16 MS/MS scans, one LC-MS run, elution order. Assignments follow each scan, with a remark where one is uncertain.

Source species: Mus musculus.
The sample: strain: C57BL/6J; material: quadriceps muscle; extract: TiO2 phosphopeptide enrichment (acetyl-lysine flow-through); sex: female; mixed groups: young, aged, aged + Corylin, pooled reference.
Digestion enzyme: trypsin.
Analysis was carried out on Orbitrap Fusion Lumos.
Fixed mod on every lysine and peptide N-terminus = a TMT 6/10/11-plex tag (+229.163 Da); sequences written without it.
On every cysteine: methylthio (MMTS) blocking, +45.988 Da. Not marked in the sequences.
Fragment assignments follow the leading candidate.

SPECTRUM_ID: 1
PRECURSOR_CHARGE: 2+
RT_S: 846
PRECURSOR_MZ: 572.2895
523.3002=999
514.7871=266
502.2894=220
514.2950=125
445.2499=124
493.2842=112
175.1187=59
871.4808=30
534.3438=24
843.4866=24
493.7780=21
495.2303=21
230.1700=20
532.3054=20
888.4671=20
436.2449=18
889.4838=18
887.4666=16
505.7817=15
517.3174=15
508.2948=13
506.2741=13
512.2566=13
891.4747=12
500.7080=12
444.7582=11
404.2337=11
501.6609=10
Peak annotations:
y1+: 175.1187
b2+: 404.2337
b3+: 517.3174
b6-H3PO4+: 871.4808
b6-H3PO4++: 436.2449
precursor-H3PO4++: 523.3002
intact tag: 230.1700
Peptide call: SSLS(ph)RER
Assignment confidence: very low, 30%
Other candidates: another sequence or form (medium, 70%)

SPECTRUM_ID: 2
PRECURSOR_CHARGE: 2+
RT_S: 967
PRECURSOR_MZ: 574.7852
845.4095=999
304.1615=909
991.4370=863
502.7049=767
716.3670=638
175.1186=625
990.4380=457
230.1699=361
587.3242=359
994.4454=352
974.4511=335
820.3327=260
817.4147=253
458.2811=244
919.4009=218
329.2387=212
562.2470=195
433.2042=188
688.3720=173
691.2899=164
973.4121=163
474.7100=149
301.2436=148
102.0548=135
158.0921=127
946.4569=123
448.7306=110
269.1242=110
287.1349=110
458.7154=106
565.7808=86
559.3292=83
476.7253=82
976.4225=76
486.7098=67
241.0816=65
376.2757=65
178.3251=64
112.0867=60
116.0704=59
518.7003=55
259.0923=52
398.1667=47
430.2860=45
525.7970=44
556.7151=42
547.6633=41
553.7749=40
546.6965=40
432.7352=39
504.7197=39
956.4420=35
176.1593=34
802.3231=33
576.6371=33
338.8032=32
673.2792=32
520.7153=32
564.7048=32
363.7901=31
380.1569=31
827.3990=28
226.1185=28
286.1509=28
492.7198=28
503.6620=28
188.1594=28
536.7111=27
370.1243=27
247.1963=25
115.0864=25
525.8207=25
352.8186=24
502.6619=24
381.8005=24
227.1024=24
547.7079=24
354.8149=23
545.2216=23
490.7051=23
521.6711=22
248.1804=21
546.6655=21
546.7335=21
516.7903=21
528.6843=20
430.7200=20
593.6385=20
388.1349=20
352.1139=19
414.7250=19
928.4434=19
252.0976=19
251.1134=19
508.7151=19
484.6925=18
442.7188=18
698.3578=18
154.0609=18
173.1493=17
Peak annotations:
y1+: 175.1186
y2+: 304.1615
y3+: 433.2042
y4+: 562.2470
y5+: 691.2899
y6+: 820.3327
b1+: 329.2387
b2+: 458.2811
b3+: 587.3242
b4+: 716.3670
b5+: 845.4095
b6+: 974.4511
y1-NH3+: 158.0921
y2-H2O+: 286.1509
y2-NH3+: 287.1349
y4-NH3+: 545.2216
y5-H2O+: 673.2792
y6-H2O+: 802.3231
b4-H2O+: 698.3578
b5-H2O+: 827.3990
b6-H2O+: 956.4420
a1+: 301.2436
a2+: 430.2860
a3+: 559.3292
a4+: 688.3720
a5+: 817.4147
a6+: 946.4569
precursor-H2O++: 565.7808
internal-EE-H2O: 241.0816
internal-EE: 259.0923
internal-EEE-H2O: 370.1243
internal-EEE: 388.1349
immonium E: 102.0548
immonium R-NH3: 112.0867
intact tag: 230.1699
Peptide call: VEEEEER
Assignment confidence: fairly high, 90%
Chemical formula: C44[13C]4H78N11[15N]O20 | Bond coverage: 6 of 6

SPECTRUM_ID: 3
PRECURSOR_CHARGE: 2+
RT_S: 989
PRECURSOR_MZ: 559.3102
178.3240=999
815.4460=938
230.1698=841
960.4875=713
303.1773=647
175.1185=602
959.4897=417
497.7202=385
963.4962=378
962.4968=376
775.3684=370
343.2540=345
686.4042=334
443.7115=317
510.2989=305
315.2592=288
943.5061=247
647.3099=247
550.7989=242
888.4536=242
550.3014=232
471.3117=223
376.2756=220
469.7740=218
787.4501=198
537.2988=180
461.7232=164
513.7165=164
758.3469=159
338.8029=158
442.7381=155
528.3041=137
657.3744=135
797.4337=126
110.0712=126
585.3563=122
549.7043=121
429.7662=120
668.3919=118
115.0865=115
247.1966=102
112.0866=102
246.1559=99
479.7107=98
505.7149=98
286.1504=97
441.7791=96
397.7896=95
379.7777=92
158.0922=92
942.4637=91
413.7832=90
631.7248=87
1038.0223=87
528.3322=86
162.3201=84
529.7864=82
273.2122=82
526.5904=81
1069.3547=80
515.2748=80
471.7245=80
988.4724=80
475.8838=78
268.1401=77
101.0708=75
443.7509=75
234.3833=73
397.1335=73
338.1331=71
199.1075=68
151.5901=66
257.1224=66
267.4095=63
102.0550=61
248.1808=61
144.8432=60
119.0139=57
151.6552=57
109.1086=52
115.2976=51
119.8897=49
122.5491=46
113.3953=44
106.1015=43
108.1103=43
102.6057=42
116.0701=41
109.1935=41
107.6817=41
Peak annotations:
y1+: 175.1185
y2+: 303.1773
y6+: 647.3099
y7+: 775.3684
b1+: 343.2540
b2+: 471.3117
b3+: 528.3322
b4+: 585.3563
b5+: 686.4042
b6+: 815.4460
b7+: 943.5061
y1-NH3+: 158.0922
y2-NH3+: 286.1504
y7-NH3+: 758.3469
b5-H2O+: 668.3919
b6-H2O+: 797.4337
a1+: 315.2592
a6+: 787.4501
precursor-H2O++: 550.3014
precursor-NH3++: 550.7989
immonium Q: 101.0708
immonium E: 102.0550
immonium R-NH3: 112.0866
intact tag: 230.1698
Peptide call: LQGGTEQR
Assignment confidence: fairly high, 95%
Chemical formula: C43[13C]4H81N14[15N]O16 | Bond coverage: 7 of 7 | Protein match: Synaptopodin 2-like protein (Synpo2l, Q8BWB1)

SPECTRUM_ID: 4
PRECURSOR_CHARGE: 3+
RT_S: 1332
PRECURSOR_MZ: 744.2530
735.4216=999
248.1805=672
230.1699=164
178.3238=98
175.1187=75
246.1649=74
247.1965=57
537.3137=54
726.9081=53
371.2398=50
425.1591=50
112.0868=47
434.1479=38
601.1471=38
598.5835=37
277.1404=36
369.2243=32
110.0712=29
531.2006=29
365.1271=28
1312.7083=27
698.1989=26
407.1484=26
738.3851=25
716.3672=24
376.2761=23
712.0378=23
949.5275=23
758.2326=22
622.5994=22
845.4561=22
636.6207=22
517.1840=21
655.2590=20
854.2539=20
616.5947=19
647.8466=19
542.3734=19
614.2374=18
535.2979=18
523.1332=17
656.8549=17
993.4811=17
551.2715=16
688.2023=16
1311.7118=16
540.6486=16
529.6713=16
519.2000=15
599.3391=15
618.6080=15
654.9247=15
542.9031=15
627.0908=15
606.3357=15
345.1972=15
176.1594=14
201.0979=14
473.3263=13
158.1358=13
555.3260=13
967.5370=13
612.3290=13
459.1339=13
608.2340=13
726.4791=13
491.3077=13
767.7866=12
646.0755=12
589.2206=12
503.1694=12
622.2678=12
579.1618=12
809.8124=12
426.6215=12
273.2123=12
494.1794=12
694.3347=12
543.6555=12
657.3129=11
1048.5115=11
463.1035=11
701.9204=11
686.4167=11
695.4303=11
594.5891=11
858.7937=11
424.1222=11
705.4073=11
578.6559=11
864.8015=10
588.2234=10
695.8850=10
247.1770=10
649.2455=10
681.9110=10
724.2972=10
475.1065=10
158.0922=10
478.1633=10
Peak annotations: -
Peptide call: no reliable match

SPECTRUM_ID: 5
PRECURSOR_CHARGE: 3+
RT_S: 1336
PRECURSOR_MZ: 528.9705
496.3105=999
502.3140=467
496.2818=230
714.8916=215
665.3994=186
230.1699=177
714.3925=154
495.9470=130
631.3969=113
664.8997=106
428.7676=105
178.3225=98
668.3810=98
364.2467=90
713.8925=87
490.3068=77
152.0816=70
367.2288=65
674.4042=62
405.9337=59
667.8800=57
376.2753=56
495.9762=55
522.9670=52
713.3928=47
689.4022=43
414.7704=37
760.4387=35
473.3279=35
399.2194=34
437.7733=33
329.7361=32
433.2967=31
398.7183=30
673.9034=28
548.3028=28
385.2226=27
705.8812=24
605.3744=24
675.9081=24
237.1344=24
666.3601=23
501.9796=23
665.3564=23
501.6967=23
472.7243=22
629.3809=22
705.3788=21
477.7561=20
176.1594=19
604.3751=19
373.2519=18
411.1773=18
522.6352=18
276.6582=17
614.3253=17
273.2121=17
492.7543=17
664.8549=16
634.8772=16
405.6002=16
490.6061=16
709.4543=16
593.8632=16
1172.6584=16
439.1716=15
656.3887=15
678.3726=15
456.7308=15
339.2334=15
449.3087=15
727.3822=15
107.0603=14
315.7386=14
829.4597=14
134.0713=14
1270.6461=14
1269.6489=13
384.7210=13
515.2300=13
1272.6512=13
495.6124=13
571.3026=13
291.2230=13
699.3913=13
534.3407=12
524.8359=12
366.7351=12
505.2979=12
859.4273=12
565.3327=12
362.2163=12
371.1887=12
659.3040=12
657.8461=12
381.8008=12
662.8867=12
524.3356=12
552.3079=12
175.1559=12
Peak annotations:
y1+: 376.2753
y2+: 433.2967
y3+: 534.3407
y4+: 631.3969
y5+: 760.4387
b2++: 329.7361
b4++: 477.7561
y6-H3PO4+: 829.4597
y7-H3PO4++: 593.8632
b3-H3PO4++: 364.2467
b4-H3PO4++: 428.7676
a1+: 273.2121
precursor-H3PO4+++: 496.3105
precursor-H2O+++: 522.9670
intact tag: 230.1699
Peptide call: AKS(ph)EPTGK
Assignment confidence: fairly high, 95%
Chemical formula: C58[13C]12H121N13[15N]3O22P | Bond coverage: 6 of 7 | Protein match: Scaffold attachment factor B1 (Safb, D3YXK2)

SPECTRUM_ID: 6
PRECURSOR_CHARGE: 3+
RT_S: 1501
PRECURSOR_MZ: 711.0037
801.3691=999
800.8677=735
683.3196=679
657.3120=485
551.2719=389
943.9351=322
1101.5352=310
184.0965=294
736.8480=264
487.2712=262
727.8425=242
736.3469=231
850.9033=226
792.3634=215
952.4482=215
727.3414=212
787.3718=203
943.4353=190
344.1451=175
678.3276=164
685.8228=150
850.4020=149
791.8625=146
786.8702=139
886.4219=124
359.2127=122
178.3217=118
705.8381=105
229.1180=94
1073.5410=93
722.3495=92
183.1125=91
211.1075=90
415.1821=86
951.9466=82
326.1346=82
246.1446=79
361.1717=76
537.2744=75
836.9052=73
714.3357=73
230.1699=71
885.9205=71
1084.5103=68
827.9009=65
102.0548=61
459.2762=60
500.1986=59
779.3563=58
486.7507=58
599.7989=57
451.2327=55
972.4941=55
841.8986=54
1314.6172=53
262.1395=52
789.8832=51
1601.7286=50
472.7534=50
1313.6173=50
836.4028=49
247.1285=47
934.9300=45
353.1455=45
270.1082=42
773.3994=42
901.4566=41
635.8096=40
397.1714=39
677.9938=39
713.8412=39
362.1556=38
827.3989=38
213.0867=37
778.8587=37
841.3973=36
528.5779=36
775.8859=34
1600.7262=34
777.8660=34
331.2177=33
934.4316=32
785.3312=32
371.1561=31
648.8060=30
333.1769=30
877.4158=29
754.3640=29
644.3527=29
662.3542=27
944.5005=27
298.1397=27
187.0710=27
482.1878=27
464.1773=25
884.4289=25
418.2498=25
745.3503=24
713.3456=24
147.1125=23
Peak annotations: -
Peptide call: no confident match

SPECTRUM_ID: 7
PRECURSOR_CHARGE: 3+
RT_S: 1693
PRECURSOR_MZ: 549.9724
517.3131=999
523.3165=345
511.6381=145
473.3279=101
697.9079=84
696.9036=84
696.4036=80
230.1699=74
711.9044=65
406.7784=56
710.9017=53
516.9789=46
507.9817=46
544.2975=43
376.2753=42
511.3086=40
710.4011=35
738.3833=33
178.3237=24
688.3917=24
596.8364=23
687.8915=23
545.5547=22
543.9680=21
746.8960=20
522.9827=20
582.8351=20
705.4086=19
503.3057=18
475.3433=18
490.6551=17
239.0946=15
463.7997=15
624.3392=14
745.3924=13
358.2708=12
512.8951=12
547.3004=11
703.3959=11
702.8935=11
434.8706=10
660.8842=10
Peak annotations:
y1+: 376.2753
y2+: 475.3433
y3+: 624.3392
y4+: 738.3833
y6-H3PO4++: 582.8351
b3-H3PO4++: 406.7784
b4-H3PO4++: 463.7997
a1+: 358.2708
precursor-H3PO4+++: 517.3131
precursor-H2O+++: 543.9680
precursor-NH3+++: 544.2975
intact tag: 230.1699
Peptide call: RKS(ph)NCVK
Assignment confidence: fairly high, 95%
Chemical formula: C58[13C]12H126N16[15N]3O19PS2 | Bond coverage: 4 of 6 | Protein match: Kinesin-like protein KIF2A (Kif2a, P28740)

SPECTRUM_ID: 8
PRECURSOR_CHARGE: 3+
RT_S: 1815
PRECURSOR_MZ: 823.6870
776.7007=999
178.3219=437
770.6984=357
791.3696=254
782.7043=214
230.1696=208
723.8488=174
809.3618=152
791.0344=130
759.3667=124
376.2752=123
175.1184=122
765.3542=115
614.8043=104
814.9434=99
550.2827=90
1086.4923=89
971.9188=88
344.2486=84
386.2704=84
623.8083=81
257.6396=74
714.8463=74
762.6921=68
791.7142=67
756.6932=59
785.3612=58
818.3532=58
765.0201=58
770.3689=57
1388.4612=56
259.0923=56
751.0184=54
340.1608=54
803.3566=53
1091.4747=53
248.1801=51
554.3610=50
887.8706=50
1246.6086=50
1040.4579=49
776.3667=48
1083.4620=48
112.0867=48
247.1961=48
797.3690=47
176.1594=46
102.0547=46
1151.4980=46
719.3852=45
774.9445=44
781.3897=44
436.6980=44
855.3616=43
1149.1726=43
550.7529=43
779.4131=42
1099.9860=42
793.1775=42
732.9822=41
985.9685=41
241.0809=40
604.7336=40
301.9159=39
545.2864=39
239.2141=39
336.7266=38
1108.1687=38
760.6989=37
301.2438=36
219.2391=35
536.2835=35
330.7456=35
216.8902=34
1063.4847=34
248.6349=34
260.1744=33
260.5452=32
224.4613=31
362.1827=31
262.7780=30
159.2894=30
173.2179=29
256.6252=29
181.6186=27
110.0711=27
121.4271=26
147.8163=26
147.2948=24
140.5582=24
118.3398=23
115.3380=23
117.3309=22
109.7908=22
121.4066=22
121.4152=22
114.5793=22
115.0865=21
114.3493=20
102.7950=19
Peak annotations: -
Peptide call: none found

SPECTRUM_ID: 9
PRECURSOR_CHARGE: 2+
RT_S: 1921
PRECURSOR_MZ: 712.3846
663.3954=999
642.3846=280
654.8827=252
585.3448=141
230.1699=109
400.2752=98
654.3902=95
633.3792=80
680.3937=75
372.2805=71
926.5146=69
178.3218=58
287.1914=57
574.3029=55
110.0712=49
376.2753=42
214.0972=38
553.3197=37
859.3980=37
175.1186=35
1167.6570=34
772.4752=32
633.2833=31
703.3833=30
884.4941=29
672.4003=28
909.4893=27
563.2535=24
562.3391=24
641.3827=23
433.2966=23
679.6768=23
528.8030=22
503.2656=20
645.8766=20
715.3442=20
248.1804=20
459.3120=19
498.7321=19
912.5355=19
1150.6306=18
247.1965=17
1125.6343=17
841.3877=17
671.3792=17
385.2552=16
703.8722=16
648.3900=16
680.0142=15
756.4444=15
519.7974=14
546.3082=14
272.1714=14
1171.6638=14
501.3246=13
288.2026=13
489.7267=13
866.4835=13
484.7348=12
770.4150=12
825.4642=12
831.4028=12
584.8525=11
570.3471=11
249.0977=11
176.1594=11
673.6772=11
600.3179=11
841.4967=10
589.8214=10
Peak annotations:
y1+: 175.1186
y2+: 288.2026
y4+: 501.3246
b1+: 287.1914
b2+: 400.2752
b6+: 756.4444
y5-H3PO4+: 570.3471
y6-H3PO4+: 641.3827
y9-H3PO4+: 926.5146
b7-H3PO4+: 825.4642
b9-H3PO4++: 519.7974
a2+: 372.2805
precursor-H3PO4++: 663.3954
precursor-H2O++: 703.3833
precursor-NH3++: 703.8722
intact tag: 230.1699
Peptide call: GLPSTAS(ph)GRLR
Assignment confidence: fairly high, 90%
Chemical formula: C54[13C]4H104N18[15N]O20P | Bond coverage: 6 of 10 | Protein match: Casein kinase I isoform delta (Csnk1d, Q9DC28)

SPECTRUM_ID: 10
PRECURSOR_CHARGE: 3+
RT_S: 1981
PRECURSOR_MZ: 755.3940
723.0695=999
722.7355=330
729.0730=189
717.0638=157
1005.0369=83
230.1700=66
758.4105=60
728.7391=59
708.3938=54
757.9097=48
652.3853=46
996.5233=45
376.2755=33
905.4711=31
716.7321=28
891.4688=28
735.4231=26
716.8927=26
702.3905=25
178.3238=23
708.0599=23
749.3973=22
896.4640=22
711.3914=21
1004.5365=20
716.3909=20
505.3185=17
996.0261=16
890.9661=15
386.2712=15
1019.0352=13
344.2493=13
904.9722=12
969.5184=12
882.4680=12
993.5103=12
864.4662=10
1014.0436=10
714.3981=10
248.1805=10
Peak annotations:
y1+: 376.2755
y2+: 505.3185
y3+: 652.3853
b1+: 386.2712
b10++: 716.3909
y4-H3PO4+: 735.4231
y5-H3PO4+: 864.4662
y6-H3PO4+: 993.5103
y13-H3PO4++: 890.9661
b11-H3PO4++: 757.9097
precursor-H3PO4+++: 722.7355
precursor-H2O+++: 749.3973
intact tag: 230.1700
b10++ isotope: 716.8927
b11-H3PO4++ isotope: 758.4105
y13-H3PO4++ isotope: 891.4688
Peptide call: RTTSTLQREET(ph)FEK
Assignment confidence: fairly high, 85%
Other candidates: another sequence or form (very low, 15%)
Chemical formula: C88[13C]8H161N24[15N]2O34P | Bond coverage: 5 of 13 | Protein match: Myomesin-1 (Myom1, Q62234)

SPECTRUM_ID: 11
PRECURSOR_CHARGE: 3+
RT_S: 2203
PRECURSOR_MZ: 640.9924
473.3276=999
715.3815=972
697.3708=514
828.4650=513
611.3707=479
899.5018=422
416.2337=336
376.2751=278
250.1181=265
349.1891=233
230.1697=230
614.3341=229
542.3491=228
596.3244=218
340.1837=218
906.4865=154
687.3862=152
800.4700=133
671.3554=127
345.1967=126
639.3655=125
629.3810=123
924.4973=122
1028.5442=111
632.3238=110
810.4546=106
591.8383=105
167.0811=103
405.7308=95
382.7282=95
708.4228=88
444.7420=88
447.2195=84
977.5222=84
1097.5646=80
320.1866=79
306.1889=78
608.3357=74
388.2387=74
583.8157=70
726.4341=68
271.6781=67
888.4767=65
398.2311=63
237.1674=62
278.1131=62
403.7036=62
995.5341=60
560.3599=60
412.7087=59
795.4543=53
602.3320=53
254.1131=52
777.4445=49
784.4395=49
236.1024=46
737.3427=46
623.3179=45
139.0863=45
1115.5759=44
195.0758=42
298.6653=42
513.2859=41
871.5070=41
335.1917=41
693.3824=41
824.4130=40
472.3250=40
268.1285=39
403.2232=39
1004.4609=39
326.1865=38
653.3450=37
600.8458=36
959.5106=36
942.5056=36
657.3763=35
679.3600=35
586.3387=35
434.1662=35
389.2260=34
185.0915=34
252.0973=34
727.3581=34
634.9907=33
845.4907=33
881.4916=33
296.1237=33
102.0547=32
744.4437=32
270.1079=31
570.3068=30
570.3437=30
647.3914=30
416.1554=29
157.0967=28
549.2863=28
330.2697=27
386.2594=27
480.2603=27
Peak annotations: -
Peptide call: no reliable match

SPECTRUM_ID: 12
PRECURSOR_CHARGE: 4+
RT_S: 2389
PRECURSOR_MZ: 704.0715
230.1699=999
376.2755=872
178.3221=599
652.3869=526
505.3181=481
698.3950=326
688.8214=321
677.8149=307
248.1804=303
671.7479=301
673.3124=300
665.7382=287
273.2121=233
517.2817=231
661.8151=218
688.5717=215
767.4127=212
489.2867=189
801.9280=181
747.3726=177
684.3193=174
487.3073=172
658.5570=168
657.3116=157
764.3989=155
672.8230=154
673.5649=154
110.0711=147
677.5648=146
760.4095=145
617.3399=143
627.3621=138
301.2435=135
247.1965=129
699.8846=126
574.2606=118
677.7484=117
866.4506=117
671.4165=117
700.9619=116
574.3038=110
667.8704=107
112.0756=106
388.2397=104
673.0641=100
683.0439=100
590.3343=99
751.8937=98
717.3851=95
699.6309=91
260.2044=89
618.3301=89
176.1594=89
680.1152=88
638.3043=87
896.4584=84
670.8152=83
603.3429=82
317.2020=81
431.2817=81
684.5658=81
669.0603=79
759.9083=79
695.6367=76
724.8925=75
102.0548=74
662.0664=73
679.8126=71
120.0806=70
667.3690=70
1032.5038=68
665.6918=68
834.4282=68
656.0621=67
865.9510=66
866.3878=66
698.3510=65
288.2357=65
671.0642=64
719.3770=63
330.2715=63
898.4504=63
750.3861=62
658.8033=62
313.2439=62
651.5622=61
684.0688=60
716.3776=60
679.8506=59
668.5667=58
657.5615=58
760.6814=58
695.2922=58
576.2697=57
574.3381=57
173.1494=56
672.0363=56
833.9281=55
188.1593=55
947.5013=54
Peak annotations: -
Peptide call: no confident match

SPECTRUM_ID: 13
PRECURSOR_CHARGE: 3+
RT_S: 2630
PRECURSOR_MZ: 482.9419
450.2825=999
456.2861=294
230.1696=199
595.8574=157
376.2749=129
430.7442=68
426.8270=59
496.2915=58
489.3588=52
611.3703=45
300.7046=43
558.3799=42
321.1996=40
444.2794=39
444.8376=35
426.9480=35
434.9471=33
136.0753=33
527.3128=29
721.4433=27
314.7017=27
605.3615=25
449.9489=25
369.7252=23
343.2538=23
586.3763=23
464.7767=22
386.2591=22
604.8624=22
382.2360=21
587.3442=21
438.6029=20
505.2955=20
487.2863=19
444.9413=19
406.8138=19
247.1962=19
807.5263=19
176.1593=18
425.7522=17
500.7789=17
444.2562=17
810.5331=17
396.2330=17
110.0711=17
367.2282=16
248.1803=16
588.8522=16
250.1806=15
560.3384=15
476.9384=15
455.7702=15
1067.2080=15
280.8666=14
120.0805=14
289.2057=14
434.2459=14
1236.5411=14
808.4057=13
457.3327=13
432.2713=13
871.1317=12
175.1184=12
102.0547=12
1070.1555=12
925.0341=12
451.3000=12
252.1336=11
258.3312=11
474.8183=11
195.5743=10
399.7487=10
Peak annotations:
y1+: 376.2749
y2+: 489.3588
b1+: 343.2538
b2++: 250.1806
b3++: 314.7017
b4++: 396.2330
y3-H3PO4+: 558.3799
y4-H3PO4+: 721.4433
b3-NH3+: 611.3703
b5-H3PO4++: 430.7442
b6-H3PO4++: 487.2863
precursor-H3PO4+++: 450.2825
precursor-H2O+++: 476.9384
immonium E: 102.0547
immonium Y: 136.0753
intact tag: 230.1696
Peptide call: LREYS(ph)LK
Assignment confidence: fairly high, 90%
Chemical formula: C57[13C]8H110N13[15N]2O19P | Bond coverage: 6 of 6 | Protein match: Death-associated protein kinase 3 (Dapk3, O54784)

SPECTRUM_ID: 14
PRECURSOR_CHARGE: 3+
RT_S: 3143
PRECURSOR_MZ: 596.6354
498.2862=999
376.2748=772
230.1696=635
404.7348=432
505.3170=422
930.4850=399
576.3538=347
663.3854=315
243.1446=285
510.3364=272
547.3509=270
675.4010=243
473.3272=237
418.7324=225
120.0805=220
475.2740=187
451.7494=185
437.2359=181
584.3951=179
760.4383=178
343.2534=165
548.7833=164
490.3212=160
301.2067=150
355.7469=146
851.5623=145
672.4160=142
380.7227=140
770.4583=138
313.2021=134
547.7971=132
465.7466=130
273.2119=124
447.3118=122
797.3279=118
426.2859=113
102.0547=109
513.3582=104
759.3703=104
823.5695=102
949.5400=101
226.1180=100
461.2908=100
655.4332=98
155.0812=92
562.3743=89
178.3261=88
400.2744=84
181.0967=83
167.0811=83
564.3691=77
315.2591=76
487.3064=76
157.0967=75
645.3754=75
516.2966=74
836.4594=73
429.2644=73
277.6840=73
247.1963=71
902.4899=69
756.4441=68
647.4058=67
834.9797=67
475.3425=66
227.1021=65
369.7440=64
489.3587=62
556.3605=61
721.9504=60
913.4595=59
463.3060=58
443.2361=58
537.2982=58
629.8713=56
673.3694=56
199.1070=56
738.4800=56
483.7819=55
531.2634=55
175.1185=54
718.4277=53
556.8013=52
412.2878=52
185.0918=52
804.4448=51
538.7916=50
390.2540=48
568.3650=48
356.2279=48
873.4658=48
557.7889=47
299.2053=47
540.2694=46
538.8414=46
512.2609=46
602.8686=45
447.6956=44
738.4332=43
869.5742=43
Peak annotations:
y1+: 376.2748
y2+: 505.3170
y3+: 576.3538
y4+: 663.3854
y5+: 760.4383
y5++: 380.7227
b1+: 343.2534
b2+: 490.3212
b4+: 675.4010
b5+: 804.4448
y2-H2O+: 487.3064
y4-H2O+: 645.3754
b6-H3PO4+: 873.4658
b7-H3PO4+: 930.4850
a1+: 315.2591
a4+: 647.4058
immonium E: 102.0547
immonium F: 120.0805
intact tag: 230.1696
Peptide call: LFGQES(ph)GPSAEK
Assignment confidence: high, 99%
Chemical formula: C70[13C]8H125N16[15N]2O27P | Bond coverage: 9 of 11 | Protein match: FUN14 domain-containing protein 2 (Fundc2, Q9D6K8)

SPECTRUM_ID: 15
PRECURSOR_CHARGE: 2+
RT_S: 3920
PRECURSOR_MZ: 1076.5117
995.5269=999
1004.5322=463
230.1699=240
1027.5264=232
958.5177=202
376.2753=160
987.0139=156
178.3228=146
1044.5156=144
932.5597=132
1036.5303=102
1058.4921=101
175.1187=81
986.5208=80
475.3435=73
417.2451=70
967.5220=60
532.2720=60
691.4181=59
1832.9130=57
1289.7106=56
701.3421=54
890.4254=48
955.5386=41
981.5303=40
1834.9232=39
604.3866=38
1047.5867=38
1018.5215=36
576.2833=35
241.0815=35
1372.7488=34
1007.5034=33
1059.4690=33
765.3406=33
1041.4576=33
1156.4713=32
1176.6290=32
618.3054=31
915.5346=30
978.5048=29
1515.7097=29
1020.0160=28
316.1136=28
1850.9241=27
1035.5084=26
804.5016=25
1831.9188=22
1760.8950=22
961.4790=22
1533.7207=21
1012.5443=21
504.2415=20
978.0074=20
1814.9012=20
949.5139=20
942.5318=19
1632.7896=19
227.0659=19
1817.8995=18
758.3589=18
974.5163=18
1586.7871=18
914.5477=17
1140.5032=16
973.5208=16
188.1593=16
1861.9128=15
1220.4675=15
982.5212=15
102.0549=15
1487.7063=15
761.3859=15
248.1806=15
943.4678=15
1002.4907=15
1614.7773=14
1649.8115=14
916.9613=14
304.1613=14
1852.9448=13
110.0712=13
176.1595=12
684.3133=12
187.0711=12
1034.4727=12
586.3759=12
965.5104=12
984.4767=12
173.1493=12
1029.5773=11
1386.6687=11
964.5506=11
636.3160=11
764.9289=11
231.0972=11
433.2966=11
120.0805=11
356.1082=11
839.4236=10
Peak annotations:
y1+: 376.2753
y2+: 475.3435
y3+: 604.3866
y4+: 691.4181
y5+: 804.5016
y6+: 932.5597
y7+: 1047.5867
y8+: 1176.6290
y9+: 1289.7106
b7+: 1220.4675
y3-H2O+: 586.3759
y6-H2O+: 914.5477
y6-NH3+: 915.5346
y7-H2O+: 1029.5773
y10-H3PO4+: 1372.7488
y11-H3PO4++: 764.9289
y12-H3PO4++: 839.4236
b3-CH4SO+: 618.3054
b4-H3PO4+: 765.3406
b6-H3PO4++: 504.2415
b7-CH4SO+: 1156.4713
precursor-H3PO4++: 1027.5264
precursor-CH4SO++: 1044.5156
immonium E: 102.0549
intact tag: 230.1699
Peptide call: M(ox)CRT(ph)LEDQLSEVK
Assignment confidence: high, 99%
Chemical formula: C80[13C]8H153N20[15N]2O31PS3 | Bond coverage: 9 of 12 | Protein match: Myosin-4 (Myh4, Q5SX39)

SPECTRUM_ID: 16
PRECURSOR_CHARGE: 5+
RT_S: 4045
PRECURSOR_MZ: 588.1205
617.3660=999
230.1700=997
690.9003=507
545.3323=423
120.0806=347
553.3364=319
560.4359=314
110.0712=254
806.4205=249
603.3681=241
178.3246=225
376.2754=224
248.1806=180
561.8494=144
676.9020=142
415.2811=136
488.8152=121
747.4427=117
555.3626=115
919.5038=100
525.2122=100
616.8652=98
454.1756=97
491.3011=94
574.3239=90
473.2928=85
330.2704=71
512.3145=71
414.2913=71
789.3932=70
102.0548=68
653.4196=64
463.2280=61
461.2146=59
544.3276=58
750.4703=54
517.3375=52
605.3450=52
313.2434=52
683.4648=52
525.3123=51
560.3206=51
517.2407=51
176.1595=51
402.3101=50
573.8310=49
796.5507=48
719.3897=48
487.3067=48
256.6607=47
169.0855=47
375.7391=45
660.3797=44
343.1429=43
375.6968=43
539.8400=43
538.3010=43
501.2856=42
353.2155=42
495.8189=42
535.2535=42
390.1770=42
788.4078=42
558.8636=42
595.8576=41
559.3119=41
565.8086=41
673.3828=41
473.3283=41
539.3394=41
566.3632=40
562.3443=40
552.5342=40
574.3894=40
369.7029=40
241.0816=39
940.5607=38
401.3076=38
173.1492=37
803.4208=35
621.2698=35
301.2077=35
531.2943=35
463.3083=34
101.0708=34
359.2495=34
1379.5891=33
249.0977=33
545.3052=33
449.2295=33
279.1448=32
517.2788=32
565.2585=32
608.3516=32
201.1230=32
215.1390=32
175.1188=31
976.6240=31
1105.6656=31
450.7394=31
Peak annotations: -
Peptide call: none found